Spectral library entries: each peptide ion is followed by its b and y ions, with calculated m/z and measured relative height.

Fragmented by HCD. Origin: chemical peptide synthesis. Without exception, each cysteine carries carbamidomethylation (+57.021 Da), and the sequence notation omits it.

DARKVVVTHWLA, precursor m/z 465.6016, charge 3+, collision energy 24
187.071[1] "b(2)" / 203.139[23] "y(2)" /
236.137[1] "b(4) 2+" / 285.672[8] "b(5) 2+" /
314.166[1] "y(5) 2+" / 335.206[14] "b(6) 2+" /
343.172[1] "b(3)" / 363.700[1] "y(6) 2+" /
384.740[5] "b(7) 2+" / 389.218[9] "y(3)" /
413.235[2] "y(7) 2+" / 462.769[1] "y(8) 2+" /
471.267[6] "b(4)" / 503.793[100] "b(9) 2+" /
526.277[1] "y(4)" / 570.336[5] "b(5)" /
596.833[92] "b(10) 2+" / 627.325[6] "y(5)" /
653.375[17] "b(11) 2+" / 669.404[2] "b(6)" /
726.393[9] "y(6)" / 825.462[3] "y(7)"

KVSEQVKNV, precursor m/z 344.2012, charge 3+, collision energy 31
118.086[41] "y(1)" / 228.171[100] "b(2)" /
232.129[37] "y(2)" / 315.203[63] "b(3)" /
360.224[93] "y(3)" / 444.245[35] "b(4)" /
459.293[33] "y(4)" / 572.304[21] "b(5)" /
671.372[29] "b(6)" / 799.467[33] "b(7)"

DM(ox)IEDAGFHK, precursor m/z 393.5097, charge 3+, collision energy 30
142.589[4] "y(2) 2+" / 147.113[100] "y(1)" /
216.124[5] "y(3) 2+" / 244.634[32] "y(4) 2+" /
263.070[65] "b(2)" / 280.153[62] "y(5) 2+" /
284.172[62] "y(2)" / 376.154[8] "b(3)" /
402.188[8] "y(7) 2+" / 431.240[27] "y(3)" /
488.262[93] "y(4)" / 505.196[5] "b(4)" /
559.299[28] "y(5)" / 674.326[54] "y(6)" /
803.368[36] "y(7)"

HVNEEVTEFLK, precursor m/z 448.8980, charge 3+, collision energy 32
147.113[65] "y(1)" / 204.136[7] "y(3) 2+" /
237.135[73] "b(2)" / 260.197[30] "y(2)" /
351.178[33] "b(3)" / 407.265[32] "y(3)" /
480.220[100] "b(4)" / 536.308[23] "y(4)" /
609.263[45] "b(5)" / 637.356[30] "y(5)" /
708.331[14] "b(6)" / 736.424[7] "y(6)"

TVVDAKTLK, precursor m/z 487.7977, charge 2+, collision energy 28
147.113[7] "y(1)" / 201.123[42] "b(2)" /
260.197[1] "y(2)" / 280.692[1] "y(5) 2+" /
300.192[3] "b(3)" / 338.205[1] "y(6) 2+" /
361.245[3] "y(3)" / 387.740[21] "y(7) 2+" /
415.219[1] "b(4)" / 437.274[7] "y(8) 2+" /
486.256[1] "b(5)" / 489.340[2] "y(4)" /
560.377[12] "y(5)" / 675.404[28] "y(6)" /
774.472[100] "y(7)" / 828.483[1] "b(8)" /
873.540[2] "y(8)"

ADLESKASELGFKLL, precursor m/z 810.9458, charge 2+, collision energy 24
132.102[1] "y(1)" / 187.071[2] "b(2)" /
245.186[7] "y(2)" / 300.155[8] "b(3)" /
373.281[16] "y(3)" / 429.198[10] "b(4)" /
516.230[6] "b(5)" / 520.349[3] "y(4)" /
551.275[2] "b(11) 2+" / 553.334[1] "y(10) 2+" /
577.371[10] "y(5)" / 596.850[7] "y(11) 2+" /
624.809[2] "b(12) 2+" / 644.325[5] "b(6)" /
661.372[5] "y(12) 2+" / 688.856[10] "b(13) 2+" /
690.455[8] "y(6)" / 715.362[9] "b(7)" /
717.914[39] "y(13) 2+" / 745.398[100] "b(14) 2+" /
775.427[4] "y(14) 2+" / 819.497[3] "y(7)" /
906.529[7] "y(8)" / 931.437[8] "b(9)" /
977.567[11] "y(9)" / 1044.521[10] "b(10)" /
1101.542[7] "b(11)" / 1105.662[4] "y(10)" /
1192.694[10] "y(11)" / 1248.611[26] "b(12)" /
1321.736[3] "y(12)" / 1376.706[6] "b(13)"

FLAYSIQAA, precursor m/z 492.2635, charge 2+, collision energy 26
161.092[100] "y(2)" / 261.160[51] "b(2)" /
289.151[23] "y(3)" / 332.197[31] "b(3)" /
495.260[18] "b(4)" / 582.292[47] "b(5)" /
695.376[31] "b(6)"

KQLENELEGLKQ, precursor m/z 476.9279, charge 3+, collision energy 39
147.076[61] "y(1)" / 257.161[20] "b(2)" /
275.171[100] "y(2)" / 370.245[25] "b(3)" /
371.690[2] "b(6) 2+" / 388.255[11] "y(3)" /
445.277[38] "y(4)" / 499.287[22] "b(4)" /
574.320[31] "y(5)" / 586.812[3] "y(10) 2+" /
613.330[21] "b(5)" / 687.404[5] "y(6)" /
742.373[31] "b(6)" / 855.457[2] "b(7)"

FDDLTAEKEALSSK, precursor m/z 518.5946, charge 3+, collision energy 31
147.113[11] "y(1)" / 234.145[9] "y(2)" /
263.103[19] "b(2)" / 321.177[12] "y(3)" /
378.130[11] "b(3)" / 381.721[2] "y(7) 2+" /
434.261[4] "y(4)" / 446.243[1] "y(8) 2+" /
481.761[14] "y(9) 2+" / 505.298[7] "y(5)" /
532.285[38] "y(10) 2+" / 588.827[26] "y(11) 2+" /
634.341[15] "y(6)" / 646.341[65] "y(12) 2+" /
703.854[100] "y(13) 2+" / 762.436[10] "y(7)" /
891.478[11] "y(8)" / 962.515[16] "y(9)" /
1063.563[12] "y(10)" / 1176.647[1] "y(11)"

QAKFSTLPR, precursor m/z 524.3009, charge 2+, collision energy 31
175.119[9] "y(1)" / 200.103[8] "b(2)" /
272.172[19] "y(2)" / 385.256[8] "y(3)" /
424.753[23] "y(7) 2+" / 460.272[5] "y(8) 2+" /
486.303[19] "y(4)" / 573.336[84] "y(5)" /
720.404[100] "y(6)" / 848.499[53] "y(7)" /
919.536[8] "y(8)"

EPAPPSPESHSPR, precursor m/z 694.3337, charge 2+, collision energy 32
175.119[1] "y(1)" / 227.103[5] "b(2)" /
272.172[5] "y(2)" / 298.140[1] "b(3)" /
359.204[4] "y(3)" / 395.193[2] "b(4)" /
405.199[8] "y(7) 2+" / 448.715[3] "y(8) 2+" /
496.263[1] "y(4)" / 497.241[11] "y(9) 2+" /
545.767[100] "y(10) 2+" / 581.286[4] "y(11) 2+" /
583.295[4] "y(5)" / 629.812[1] "y(12) 2+" /
712.337[1] "y(6)" / 809.390[22] "y(7)" /
896.422[7] "y(8)" / 993.475[25] "y(9)" /
1090.528[14] "y(10)" / 1161.565[5] "y(11)"

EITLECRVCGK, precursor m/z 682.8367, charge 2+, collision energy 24
147.113[7] "y(1)" / 204.134[24] "y(2)" /
243.134[22] "b(2)" / 344.182[19] "b(3)" /
364.165[27] "y(3)" / 463.233[6] "y(4)" /
511.250[12] "y(8) 2+" / 561.773[100] "y(9) 2+" /
618.315[19] "y(10) 2+" / 619.334[8] "y(5)" /
779.365[35] "y(6)" / 902.440[5] "b(7)" /
908.408[40] "y(7)" / 1001.508[19] "b(8)" /
1021.492[26] "y(8)" / 1122.539[50] "y(9)" /
1161.539[15] "b(9)" / 1218.561[10] "b(10)"

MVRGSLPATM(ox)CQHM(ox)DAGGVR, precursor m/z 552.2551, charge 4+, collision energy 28
175.119[3] "y(1)" / 266.139[1] "b(5) 2+" /
322.681[2] "b(6) 2+" / 361.169[2] "y(7) 2+" /
371.207[21] "b(7) 2+" / 387.217[2] "b(3)" /
388.230[8] "y(4)" / 406.726[6] "b(8) 2+" /
429.698[5] "y(8) 2+" / 431.843[2] "y(11) 3+" /
457.250[5] "b(9) 2+" / 459.267[9] "y(5)" /
465.525[14] "y(12) 3+" / 493.727[1] "y(9) 2+" /
521.555[95] "y(14) 3+" / 531.271[15] "b(5)" /
573.743[16] "y(10) 2+" / 574.294[4] "y(6)" /
644.355[100] "b(6)" / 647.260[22] "y(11) 2+" /
697.784[42] "y(12) 2+" / 721.330[5] "y(7)" /
733.303[30] "y(13) 2+" / 781.829[26] "y(14) 2+" /
812.445[14] "b(8)" / 858.389[3] "y(8)" /
913.492[2] "b(9)"

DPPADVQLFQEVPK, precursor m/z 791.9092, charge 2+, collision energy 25
147.113[3] "y(1)" / 213.087[59] "b(2)" /
244.166[99] "y(2)" / 310.140[24] "b(3)" /
343.234[16] "y(3)" / 381.177[28] "b(4)" /
472.277[9] "y(4)" / 496.204[19] "b(5)" /
595.272[34] "b(6)" / 600.335[15] "y(5)" /
637.343[1] "y(11) 2+" / 685.869[100] "y(12) 2+" /
723.331[14] "b(7)" / 734.396[78] "y(13) 2+" /
747.404[28] "y(6)" / 836.415[18] "b(8)" /
860.488[22] "y(7)" / 983.483[12] "b(9)" /
988.546[43] "y(8)" / 1087.615[19] "y(9)" /
1111.542[5] "b(10)" / 1202.642[27] "y(10)" /
1240.584[10] "b(11)" / 1273.679[19] "y(11)" /
1339.653[26] "b(12)" / 1370.731[86] "y(12)"